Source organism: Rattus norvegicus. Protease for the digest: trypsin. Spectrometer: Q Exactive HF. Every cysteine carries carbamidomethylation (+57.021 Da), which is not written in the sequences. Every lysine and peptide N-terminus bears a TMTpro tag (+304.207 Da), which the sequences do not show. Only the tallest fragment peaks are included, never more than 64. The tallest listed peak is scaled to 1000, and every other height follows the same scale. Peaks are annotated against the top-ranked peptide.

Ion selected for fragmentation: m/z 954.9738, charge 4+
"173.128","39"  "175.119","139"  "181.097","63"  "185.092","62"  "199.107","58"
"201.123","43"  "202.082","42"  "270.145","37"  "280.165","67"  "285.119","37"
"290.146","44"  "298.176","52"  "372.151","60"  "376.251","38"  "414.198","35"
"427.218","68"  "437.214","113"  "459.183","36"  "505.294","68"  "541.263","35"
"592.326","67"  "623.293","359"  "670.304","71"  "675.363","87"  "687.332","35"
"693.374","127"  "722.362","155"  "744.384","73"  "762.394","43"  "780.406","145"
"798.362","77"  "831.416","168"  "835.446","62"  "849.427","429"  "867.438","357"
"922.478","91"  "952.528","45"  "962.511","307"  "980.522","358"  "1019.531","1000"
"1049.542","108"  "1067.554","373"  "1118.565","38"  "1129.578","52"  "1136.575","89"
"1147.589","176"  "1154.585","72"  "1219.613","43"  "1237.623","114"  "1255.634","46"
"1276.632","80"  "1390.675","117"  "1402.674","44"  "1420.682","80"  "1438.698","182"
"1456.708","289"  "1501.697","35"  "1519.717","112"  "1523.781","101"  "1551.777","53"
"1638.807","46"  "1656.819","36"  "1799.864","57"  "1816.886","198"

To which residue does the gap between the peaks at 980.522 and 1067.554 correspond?
Gap: 87.032 | Match: serine (S) | Residue mass: 87.032

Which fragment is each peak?
m/z 175.119: y1 +R
m/z 290.146: y2 +D
m/z 437.214: y3 +F
m/z 623.293: y4 +W
m/z 722.362: y5 +V
m/z 835.446: y6 +L
m/z 922.478: y7 +S
m/z 1019.531: y8 +P
m/z 1147.589: y9 +Q
m/z 1276.632: y10 +E
m/z 1390.675: y11 +N
m/z 1519.717: y12 +E
m/z 1816.886: y15 +PTV
m/z 376.251: b1 +A
m/z 505.294: b2 +E
m/z 592.326: b3 +S
m/z 693.374: b4 +T
m/z 780.406: b5 +S
m/z 867.438: b6 +S
m/z 980.522: b7 +I
m/z 1067.554: b8 +S
m/z 1154.585: b9 +S
m/z 1255.634: b10 +T
m/z 1456.708: b12 +NS
m/z 1656.819: b14 +LS
m/z 1129.578: y9-H2O
m/z 687.332: y11-NH3++
m/z 1501.697: y12-H2O
m/z 1799.864: y15-NH3
m/z 675.363: b4-H2O
m/z 762.394: b5-H2O
m/z 849.427: b6-H2O
m/z 962.511: b7-H2O
m/z 1049.542: b8-H2O
m/z 1136.575: b9-H2O
m/z 1237.623: b10-H2O
m/z 1438.698: b12-H2O
m/z 1551.777: b13-H2O
m/z 1638.807: b14-H2O
m/z 952.528: a7
m/z 173.128: int(SI-CO)
m/z 181.097: int(TP-H2O)
m/z 185.092: int(PS)
m/z 199.107: int(TP)
m/z 201.123: int(SI)
m/z 202.082: int(NS)
m/z 280.165: int(PTV-H2O)
m/z 298.176: int(PTV)
m/z 372.151: int(NEQ)
m/z 427.218: int(PTVE)
m/z 541.263: int(PTVEN)
m/z 670.304: int(PTVENE)

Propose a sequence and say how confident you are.
* AESTSSISSTNSLSAATTPTVENEQPSLVWFDR | confident

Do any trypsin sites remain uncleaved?
None.